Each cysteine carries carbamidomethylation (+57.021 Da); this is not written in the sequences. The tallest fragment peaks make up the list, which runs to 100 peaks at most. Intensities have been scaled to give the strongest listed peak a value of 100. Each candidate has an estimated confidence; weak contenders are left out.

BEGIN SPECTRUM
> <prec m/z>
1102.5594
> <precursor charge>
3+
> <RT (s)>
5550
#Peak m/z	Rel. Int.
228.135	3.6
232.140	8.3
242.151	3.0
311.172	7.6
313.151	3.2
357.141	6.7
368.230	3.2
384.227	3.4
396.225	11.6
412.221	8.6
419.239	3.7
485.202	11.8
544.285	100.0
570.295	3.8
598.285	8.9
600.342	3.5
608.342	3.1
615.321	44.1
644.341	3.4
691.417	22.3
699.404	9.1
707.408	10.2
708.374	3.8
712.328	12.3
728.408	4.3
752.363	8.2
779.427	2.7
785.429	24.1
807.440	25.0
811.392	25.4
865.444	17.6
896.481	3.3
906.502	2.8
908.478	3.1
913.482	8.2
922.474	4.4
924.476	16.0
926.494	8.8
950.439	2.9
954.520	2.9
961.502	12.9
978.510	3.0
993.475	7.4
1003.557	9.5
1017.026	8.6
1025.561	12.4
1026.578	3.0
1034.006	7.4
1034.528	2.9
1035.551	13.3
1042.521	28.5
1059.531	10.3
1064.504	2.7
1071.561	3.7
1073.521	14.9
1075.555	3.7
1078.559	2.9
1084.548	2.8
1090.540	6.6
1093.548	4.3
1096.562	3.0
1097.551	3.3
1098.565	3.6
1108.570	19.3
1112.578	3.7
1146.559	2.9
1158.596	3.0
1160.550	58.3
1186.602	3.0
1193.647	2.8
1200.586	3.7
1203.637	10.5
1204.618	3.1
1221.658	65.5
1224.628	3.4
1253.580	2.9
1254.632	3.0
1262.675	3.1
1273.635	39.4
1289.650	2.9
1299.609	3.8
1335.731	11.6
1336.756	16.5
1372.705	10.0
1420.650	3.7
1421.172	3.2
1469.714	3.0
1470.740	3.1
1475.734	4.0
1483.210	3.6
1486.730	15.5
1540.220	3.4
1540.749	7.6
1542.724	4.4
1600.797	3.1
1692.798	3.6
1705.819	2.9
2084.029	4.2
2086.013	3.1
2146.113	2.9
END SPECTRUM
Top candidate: SVGIKDVFDFIPGSDQLNVISCQGLAPSQGR via the M+1 peak
Posterior probability: 90%
Mods: only the fixed ones; Molecular formula: C144H230N40O47S; Monoisotopic mass: 3303.6558 Da; Share of listed intensity explained: 55%; Backbone bonds with an ion: 16 of 30; Taxon: Homo sapiens; Measured neutral mass: 3304.656 Da (M+1 peak)
Fragment matches: 232.140 is y2, 544.285 is y5, 615.321 is y6, 728.408 is y7, 785.429 is y8, 913.482 is y9, 1073.521 is y10, 1160.550 is y11, 1273.635 is y12, 1372.705 is y13, 1486.730 is y14, 2084.029 is y20, 1042.521 is y20²⁺, 600.342 is b6, 699.404 is b7, 961.502 is b9, 1108.570 is b10, 1221.658 is b11, 1469.714 is y14-NH3, 1034.006 is y20-NH3²⁺, 1600.797 is y30-NH3²⁺, 1203.637 is b11-H2O, 1204.618 is b11-NH3, 1096.562 is precursor-NH3³⁺, 228.135 is internal-LN, 242.151 is internal-QL, 313.151 is internal-PSQ, 357.141 is internal-PGSD, 485.202 is internal-PGSDQ, 598.285 is internal-PGSDQL

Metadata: organism=Homo sapiens. Recorded for this sample: material: lung tissue; clinical group: lung adenocarcinoma tumor; method: nanoLC-MS/MS, Q Exactive Plus, data-dependent, label-free. MS2 fragmentation method: HCD.